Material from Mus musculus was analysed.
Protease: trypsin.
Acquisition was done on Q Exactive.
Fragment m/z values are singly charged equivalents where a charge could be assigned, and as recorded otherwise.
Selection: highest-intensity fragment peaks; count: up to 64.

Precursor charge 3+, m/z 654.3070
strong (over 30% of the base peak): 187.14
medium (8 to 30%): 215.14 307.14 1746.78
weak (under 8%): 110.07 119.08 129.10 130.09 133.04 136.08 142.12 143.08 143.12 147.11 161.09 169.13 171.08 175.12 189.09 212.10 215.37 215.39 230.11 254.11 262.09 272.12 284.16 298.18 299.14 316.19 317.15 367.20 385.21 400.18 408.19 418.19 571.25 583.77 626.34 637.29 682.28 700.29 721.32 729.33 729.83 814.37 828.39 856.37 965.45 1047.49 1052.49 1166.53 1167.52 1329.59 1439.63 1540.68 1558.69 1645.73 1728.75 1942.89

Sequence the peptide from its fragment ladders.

Precursor record: m/z 654.3070 | charge 3+ | neutral mass 1959.899 Da.

Reading the y ions from the C-terminus, with water plus a proton (19.018) as the start:
y1 147.11: +128.09 = K
y2 307.14: +160.03 = C(+57.02)
y3 408.19: +101.05 = T
y4 571.25: +163.06 = Y
y5 700.29: +129.04 = E
y6 828.39: +128.10 = K
y7 965.45: +137.06 = H
y8 1052.49: +87.04 = S
y9 1166.53: +114.04 = N
y10 1329.59: +163.06 = Y
y12 1558.69: +229.10 = a gap consistent with Q + T
y13 1645.73: +87.04 = S
y14 1746.78: +101.05 = T
From: last y ion; to: whole peptide (MH+); difference: 214.13 = a gap consistent with L/I + T

b-ion series, N-terminus onward, starting at 1.007 (a proton):
b2 215.14: +214.13 = a gap consistent with L/I + T
b3 316.19: +101.05 = T

These steps get as far as [214.13 Da]TS[229.10 Da]YNSHKEYTC(cam)K, leaving the gaps open.

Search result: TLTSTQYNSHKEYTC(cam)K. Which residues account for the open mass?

TL accounts for the 214.13 gap (calc. 214.132).
TQ accounts for the 229.10 gap (calc. 229.106).
Whole peptide: calculated 1959.900 Da, measured 1959.899.

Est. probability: 99%
Ion assignments: Imm-H at 110.07, y1-H2O at 129.10, y1-NH3 at 130.09, Imm-C(cam) at 133.04, Imm-Y at 136.08, y1 at 147.11, int. TS-CO at 161.09, int. TS-H2O at 171.08, a2 at 187.14, int. TS at 189.09, int. TQ-H2O at 212.10, b2 at 215.14, int. TQ at 230.11, int. TC(cam) at 262.09, b3-H2O at 298.18, int. STQ-H2O at 299.14, y2 at 307.14, b3 at 316.19, int. STQ at 317.15, b4-H2O at 385.21, y3 at 408.19, int. TSTQ at 418.19, y4 at 571.25, y9²⁺ at 583.77, y5-H2O at 682.28, y5 at 700.29, y11²⁺ at 729.33, y13-H2O²⁺ at 814.37, y6 at 828.39, y7 at 965.45, y8 at 1052.49, y9 at 1166.53, y10 at 1329.59, y11-H2O at 1439.63, y12-H2O at 1540.68, y12 at 1558.69, y13 at 1645.73, y14-H2O at 1728.75, y14 at 1746.78